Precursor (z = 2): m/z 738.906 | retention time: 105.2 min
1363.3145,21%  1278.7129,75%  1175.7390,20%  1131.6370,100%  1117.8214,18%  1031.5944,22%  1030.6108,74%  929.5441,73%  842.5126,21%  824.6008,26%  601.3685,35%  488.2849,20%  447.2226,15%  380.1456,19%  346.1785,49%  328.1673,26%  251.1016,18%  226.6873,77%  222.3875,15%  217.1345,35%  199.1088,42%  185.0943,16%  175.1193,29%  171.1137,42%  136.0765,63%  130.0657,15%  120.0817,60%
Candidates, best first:
1. TPFTTSQLLALER: 0.99
Modified residues: none | Calculated monoisotopic mass: 1475.7984 Da | Share of listed intensity explained: 57% | Bonds covered: 8 of 12 | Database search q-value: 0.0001 | From protein: Homeobox protein MSX-2 (MSX2, P35548) | Position in protein: 147-159 | Taxon: Homo sapiens
Marked peaks: {"y1+": 175.1193, "y4+": 488.2849, "y5+": 601.3685, "y7+": 842.5126, "y8+": 929.5441, "y10+": 1131.6370, "y11+": 1278.7129, "b2+": 199.1088, "b3+": 346.1785, "b4+": 447.2226, "b3-H2O+": 328.1673, "a2+": 171.1137, "Imm-F": 120.0817}

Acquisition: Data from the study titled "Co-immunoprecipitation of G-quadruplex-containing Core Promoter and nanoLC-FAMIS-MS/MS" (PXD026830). The sample is from Homo sapiens. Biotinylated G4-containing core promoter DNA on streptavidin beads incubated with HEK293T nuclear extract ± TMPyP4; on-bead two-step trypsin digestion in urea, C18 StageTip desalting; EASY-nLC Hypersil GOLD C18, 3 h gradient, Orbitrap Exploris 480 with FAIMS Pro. The protein sample was treated with trypsin for digestion. Acquired on Orbitrap Exploris 480 with HCD.